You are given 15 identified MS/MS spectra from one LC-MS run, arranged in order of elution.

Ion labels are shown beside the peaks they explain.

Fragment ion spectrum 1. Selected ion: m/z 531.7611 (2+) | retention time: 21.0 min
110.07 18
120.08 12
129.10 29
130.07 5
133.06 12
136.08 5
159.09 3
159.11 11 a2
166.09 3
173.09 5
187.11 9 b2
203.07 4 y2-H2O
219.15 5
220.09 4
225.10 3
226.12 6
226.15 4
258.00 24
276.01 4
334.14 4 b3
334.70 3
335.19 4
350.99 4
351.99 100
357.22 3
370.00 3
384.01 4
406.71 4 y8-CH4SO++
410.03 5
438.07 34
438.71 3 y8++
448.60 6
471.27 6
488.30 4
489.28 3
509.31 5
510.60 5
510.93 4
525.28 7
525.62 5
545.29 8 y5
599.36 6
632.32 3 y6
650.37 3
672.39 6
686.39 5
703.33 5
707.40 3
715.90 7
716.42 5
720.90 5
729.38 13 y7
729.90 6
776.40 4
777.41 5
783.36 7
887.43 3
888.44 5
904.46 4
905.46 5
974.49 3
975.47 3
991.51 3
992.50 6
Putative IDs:
1) SVM(+15.99)PSPKVSD (confidence 0.90)

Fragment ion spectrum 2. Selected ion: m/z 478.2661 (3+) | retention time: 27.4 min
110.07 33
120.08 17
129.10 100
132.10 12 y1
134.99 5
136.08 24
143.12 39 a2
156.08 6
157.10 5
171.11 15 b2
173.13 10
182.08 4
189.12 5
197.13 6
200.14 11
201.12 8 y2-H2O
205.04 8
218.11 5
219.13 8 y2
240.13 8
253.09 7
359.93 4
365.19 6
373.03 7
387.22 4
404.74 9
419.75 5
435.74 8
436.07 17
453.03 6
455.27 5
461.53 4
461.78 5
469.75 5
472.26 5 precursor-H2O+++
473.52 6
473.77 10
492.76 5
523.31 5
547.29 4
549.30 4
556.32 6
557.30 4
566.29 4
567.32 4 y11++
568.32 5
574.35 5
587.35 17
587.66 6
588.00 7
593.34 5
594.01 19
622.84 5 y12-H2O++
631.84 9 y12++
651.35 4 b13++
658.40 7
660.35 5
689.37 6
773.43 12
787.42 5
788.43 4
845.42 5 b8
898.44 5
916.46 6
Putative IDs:
1) AVEKCKDAGLAKSI (confidence 0.90)

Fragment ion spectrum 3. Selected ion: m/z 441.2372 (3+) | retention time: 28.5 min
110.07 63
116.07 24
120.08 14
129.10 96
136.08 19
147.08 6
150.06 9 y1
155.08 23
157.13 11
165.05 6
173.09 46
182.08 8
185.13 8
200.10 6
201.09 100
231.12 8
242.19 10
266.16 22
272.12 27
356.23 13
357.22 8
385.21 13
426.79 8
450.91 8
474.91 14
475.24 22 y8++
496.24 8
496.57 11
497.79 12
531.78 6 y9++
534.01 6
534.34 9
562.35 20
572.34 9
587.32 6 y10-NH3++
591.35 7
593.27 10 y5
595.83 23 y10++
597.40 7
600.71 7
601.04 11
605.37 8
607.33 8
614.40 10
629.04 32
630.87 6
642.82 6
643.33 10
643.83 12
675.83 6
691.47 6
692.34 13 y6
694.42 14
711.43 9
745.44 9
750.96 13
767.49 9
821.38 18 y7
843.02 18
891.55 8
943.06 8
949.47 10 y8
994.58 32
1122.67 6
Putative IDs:
1) MKLKEVDRTAM (confidence 0.90)

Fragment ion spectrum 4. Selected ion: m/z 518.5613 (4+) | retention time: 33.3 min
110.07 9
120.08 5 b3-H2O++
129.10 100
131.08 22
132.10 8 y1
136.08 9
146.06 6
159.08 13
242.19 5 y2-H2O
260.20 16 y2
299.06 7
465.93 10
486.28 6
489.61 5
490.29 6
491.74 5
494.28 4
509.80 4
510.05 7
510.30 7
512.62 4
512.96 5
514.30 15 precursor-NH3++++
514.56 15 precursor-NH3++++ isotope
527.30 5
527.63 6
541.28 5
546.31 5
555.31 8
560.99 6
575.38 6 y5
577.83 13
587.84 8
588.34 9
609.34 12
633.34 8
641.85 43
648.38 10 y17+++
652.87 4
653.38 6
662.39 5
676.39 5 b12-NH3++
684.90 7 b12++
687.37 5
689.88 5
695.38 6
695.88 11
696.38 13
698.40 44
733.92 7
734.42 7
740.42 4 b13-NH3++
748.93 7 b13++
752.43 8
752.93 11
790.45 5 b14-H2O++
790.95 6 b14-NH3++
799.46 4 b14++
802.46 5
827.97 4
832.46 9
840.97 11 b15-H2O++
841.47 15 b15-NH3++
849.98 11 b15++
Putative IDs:
1) KGAKIKELRENTQTTIKL (confidence 0.90)

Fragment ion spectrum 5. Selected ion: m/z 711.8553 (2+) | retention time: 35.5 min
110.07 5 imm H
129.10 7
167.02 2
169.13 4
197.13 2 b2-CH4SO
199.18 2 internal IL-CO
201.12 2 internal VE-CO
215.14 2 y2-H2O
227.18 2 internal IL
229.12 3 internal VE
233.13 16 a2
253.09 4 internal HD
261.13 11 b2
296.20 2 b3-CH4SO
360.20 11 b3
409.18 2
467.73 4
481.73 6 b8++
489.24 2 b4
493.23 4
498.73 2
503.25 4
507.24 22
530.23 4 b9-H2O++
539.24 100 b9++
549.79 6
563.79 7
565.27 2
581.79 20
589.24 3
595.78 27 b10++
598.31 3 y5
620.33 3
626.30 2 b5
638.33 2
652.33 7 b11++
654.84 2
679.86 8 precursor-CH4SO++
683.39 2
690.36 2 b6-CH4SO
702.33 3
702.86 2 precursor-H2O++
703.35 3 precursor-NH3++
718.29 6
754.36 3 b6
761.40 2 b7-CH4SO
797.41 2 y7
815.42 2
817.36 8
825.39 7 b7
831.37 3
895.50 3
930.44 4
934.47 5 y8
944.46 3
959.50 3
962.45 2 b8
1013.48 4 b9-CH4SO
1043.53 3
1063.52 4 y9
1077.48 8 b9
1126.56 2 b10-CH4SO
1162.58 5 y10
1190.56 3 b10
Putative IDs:
1) M(+15.99)LVEHQAHDILT (confidence 0.99)

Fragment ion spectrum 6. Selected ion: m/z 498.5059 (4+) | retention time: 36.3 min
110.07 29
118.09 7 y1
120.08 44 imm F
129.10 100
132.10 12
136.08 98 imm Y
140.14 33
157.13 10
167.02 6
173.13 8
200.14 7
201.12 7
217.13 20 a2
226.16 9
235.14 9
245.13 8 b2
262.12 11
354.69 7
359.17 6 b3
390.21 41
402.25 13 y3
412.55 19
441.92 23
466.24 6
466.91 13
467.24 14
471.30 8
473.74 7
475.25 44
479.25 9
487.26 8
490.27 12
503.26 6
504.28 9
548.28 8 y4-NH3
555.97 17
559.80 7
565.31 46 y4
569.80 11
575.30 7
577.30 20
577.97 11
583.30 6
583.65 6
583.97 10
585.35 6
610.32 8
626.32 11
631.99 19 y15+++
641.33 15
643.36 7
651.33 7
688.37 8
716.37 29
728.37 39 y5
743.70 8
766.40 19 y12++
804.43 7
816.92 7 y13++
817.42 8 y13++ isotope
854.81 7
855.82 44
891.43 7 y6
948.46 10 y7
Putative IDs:
1) PFNTPKTKEGYYYRQV (confidence 0.99)

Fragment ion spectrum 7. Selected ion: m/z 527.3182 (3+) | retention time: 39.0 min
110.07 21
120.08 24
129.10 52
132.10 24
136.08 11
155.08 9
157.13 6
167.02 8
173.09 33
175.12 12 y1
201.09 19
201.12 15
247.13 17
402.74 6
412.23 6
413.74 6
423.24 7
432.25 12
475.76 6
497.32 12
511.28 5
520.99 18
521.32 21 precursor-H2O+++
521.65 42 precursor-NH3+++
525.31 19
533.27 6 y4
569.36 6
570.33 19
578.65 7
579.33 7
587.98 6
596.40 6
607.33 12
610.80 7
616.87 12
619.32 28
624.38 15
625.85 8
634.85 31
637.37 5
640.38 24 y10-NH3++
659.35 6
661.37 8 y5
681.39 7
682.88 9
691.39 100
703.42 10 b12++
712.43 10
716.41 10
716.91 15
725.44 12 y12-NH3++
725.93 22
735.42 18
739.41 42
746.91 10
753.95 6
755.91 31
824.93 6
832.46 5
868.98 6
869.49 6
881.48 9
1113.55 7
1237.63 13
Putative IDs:
1) (+42.01)-AGLPRRIIKETQR (confidence 0.90)

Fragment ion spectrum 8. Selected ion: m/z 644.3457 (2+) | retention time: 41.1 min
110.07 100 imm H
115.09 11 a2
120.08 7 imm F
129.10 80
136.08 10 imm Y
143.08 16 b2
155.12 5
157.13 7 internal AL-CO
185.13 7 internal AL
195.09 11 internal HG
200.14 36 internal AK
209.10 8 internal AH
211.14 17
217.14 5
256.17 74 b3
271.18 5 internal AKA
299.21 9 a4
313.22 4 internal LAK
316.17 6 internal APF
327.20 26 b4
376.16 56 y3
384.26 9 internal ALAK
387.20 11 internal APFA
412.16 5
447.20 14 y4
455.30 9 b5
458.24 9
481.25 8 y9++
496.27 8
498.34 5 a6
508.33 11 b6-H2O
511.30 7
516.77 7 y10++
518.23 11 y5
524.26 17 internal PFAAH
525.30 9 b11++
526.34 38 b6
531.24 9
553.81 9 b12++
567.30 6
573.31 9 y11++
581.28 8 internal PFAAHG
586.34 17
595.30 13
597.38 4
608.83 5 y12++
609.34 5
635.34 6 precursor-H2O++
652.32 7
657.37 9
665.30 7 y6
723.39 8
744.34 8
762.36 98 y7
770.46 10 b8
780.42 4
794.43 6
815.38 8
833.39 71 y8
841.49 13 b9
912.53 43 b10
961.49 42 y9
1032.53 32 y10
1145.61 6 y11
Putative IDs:
1) AALAKAPFAAHGY (confidence 0.99)

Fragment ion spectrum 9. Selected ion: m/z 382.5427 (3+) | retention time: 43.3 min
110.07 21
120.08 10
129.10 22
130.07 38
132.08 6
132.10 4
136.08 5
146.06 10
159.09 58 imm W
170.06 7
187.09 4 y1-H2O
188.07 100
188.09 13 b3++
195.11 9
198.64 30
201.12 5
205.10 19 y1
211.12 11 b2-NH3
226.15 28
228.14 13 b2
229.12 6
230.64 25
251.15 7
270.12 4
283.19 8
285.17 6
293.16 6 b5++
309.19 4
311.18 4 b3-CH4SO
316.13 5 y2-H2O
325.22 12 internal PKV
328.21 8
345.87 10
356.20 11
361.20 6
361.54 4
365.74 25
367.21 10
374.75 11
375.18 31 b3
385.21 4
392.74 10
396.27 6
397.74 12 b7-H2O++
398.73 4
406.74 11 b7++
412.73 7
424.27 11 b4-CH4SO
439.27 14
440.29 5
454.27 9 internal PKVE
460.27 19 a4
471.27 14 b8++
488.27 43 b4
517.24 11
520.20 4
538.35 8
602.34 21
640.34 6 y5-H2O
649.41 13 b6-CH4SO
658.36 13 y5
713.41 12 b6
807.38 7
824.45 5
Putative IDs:
1) ARM(+15.99)IPKVEW (confidence 0.99)

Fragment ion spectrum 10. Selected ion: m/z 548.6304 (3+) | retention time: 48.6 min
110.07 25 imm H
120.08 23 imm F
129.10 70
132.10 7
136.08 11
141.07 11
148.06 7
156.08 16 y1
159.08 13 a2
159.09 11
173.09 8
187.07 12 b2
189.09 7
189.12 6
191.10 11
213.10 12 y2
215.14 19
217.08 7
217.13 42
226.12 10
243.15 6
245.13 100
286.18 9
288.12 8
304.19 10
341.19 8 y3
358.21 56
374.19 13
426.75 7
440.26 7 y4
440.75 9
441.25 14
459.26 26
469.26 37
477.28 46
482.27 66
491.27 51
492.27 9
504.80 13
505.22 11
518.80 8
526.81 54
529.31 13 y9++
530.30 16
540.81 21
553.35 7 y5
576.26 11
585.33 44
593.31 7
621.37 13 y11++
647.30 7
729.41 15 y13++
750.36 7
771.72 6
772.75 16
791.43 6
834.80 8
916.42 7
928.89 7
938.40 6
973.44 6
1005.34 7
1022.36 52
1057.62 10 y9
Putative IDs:
1) ADSEAITFQKLVKGH (confidence 0.90)

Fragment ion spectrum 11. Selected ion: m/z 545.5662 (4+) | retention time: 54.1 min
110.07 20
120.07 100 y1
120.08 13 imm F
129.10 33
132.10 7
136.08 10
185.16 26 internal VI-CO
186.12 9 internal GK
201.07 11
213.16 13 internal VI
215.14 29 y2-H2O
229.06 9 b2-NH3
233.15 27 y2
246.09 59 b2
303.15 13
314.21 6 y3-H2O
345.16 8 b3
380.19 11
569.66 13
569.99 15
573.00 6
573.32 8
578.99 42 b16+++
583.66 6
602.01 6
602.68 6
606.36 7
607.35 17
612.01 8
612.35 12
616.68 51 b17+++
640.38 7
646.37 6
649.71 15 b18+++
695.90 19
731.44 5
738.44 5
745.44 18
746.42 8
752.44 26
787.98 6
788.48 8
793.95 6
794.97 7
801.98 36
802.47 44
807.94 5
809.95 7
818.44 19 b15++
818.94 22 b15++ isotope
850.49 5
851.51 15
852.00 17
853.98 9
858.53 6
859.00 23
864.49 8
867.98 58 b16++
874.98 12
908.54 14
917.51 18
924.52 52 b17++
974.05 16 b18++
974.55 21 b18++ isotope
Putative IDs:
1) MNVGKARGFFKKGDVVIVLT (confidence 0.90)

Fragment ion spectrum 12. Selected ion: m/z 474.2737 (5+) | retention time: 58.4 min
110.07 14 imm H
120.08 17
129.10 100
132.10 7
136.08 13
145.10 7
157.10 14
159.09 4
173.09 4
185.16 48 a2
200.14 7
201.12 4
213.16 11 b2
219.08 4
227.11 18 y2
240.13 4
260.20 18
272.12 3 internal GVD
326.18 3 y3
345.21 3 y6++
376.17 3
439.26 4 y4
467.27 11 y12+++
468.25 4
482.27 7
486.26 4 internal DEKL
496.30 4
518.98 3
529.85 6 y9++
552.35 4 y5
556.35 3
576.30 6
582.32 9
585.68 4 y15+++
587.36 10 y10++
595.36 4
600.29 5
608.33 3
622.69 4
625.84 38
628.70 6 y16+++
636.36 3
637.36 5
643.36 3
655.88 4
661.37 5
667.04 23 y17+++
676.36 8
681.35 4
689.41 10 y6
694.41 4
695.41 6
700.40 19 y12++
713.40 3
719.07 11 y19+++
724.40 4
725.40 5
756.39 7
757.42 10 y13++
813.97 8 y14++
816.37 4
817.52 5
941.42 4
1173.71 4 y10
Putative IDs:
1) LVGVDEKLNPEDIKKHLLVHA (confidence 0.99)

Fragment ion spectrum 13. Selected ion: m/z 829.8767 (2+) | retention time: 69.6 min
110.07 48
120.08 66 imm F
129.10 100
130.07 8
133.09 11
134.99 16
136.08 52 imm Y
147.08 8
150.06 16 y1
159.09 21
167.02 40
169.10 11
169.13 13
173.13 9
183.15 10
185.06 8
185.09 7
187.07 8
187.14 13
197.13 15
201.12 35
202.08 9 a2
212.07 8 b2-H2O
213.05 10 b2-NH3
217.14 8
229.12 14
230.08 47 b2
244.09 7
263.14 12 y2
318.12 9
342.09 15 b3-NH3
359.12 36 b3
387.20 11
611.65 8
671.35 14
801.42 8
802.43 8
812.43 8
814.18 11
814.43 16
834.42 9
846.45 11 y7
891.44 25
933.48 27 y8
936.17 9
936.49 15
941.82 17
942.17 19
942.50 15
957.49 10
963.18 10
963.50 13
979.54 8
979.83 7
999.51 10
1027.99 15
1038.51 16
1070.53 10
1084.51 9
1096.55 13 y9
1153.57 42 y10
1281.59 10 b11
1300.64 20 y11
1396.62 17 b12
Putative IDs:
1) DNEFGYSNRVVDLM (confidence 0.99)

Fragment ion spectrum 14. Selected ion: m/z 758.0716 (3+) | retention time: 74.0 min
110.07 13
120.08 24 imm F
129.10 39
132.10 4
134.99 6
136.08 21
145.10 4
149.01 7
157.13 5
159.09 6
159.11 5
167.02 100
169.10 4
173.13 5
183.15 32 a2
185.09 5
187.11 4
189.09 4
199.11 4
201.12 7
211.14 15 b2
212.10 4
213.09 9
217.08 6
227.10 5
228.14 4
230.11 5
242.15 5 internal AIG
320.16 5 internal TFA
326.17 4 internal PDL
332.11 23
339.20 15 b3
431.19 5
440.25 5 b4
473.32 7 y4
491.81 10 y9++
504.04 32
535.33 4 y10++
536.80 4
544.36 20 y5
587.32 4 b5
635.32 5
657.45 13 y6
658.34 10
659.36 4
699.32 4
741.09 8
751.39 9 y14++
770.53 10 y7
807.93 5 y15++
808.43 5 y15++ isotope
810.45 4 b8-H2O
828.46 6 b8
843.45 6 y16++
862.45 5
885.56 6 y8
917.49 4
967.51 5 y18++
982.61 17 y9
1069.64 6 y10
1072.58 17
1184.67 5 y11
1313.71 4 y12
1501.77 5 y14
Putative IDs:
1) PLQTFAIGMEDSPDLLAARKV (confidence 0.99)
Probably co-isolated: SEDLPLNISREML (2+, m/z 758.89): y1 132.10, b2 217.08, b3 332.11, y5 635.32, y7 862.45, y9 1072.58

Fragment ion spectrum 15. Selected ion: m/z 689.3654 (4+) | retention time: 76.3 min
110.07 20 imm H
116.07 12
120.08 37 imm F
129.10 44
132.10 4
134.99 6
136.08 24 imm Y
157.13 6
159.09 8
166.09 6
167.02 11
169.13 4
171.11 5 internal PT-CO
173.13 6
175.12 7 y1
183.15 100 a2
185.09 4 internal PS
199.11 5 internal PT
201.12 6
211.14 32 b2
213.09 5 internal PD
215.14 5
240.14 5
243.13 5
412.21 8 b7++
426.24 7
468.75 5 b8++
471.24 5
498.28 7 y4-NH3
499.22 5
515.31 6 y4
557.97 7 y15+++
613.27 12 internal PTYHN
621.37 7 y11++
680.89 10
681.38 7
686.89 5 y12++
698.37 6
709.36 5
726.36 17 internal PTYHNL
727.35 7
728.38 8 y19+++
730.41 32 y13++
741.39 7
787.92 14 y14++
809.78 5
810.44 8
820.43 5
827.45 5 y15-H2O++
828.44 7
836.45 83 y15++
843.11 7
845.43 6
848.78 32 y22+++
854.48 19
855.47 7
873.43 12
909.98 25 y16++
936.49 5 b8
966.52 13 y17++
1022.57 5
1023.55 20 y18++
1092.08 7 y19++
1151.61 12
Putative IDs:
1) PLPTYHNLFPDSMTATQLLVPSRR (confidence 0.99)

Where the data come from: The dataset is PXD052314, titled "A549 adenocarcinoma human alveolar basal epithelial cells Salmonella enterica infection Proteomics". Species in the dataset: Escherichia coli and Homo sapiens. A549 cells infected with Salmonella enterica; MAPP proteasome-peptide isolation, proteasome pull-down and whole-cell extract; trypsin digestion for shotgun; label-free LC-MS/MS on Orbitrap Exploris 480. The sample: strain: A549; material: cells. Which protease was used? None; the peptides were measured undigested. The peptide ions were fragmented by HCD; the mass spectrometer was Orbitrap Exploris 480.